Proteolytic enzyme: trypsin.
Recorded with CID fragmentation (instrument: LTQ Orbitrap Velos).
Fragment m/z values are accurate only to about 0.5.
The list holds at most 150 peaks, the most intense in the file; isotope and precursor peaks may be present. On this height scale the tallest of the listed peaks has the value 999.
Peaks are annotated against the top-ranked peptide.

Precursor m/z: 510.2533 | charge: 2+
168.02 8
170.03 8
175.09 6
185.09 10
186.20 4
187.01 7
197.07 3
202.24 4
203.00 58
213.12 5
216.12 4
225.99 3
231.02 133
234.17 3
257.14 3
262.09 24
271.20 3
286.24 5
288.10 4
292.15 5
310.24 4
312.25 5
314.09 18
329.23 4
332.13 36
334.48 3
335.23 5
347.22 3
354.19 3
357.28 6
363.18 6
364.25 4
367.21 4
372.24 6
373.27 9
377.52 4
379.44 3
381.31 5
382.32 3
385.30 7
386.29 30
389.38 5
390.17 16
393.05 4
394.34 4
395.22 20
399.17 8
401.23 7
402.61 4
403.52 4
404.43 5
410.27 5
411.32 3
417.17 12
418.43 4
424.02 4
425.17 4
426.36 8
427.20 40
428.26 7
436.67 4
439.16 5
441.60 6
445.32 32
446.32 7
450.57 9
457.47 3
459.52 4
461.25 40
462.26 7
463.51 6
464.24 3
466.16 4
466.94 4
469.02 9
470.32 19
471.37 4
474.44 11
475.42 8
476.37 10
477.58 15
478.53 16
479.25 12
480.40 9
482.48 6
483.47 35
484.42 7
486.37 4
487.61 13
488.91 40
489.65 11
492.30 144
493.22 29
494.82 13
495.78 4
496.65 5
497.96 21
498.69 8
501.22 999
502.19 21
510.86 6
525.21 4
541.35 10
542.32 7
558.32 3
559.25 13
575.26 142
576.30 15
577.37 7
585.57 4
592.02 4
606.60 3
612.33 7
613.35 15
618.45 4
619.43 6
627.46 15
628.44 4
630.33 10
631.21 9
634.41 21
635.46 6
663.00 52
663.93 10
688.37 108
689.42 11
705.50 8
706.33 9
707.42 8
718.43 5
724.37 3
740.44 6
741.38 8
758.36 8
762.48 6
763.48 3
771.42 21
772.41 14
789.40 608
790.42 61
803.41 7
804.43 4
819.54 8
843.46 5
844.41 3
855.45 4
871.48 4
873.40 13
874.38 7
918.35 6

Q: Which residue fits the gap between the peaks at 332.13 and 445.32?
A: Between the peaks lies a gap of 113.19, matching leucine or isoleucine (L/I), for which the residue mass is 113.08.

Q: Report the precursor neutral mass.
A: A neutral mass of 1018.492 Da follows from (m/z − 1.00728) × 2.

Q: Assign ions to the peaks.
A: 262.09 = y2; 461.25 = y4; 575.26 = y5; 688.37 = y6; 789.40 = y7; 395.22 = y7^2; 231.02 = b2; 332.13 = b3; 445.32 = b4; 771.42 = y7-H2O; 386.29 = y7-H2O^2; 427.20 = b4-H2O; 203.00 = a2; 501.22 = prec-H2O^2; 428.26 = b4-H2O 13C; 446.32 = b4 13C; 462.26 = y4 13C; 576.30 = y5 13C; 689.42 = y6 13C; 790.42 = y7 13C

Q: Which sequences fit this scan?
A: {"TETINAQDK": "99%"}

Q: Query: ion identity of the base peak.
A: m/z 501.22 represents prec-H2O^2, namely the whole peptide after loss of water.

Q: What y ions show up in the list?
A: y2, y4, y5, y6 and y7.

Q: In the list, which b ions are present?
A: b2, b3 and b4.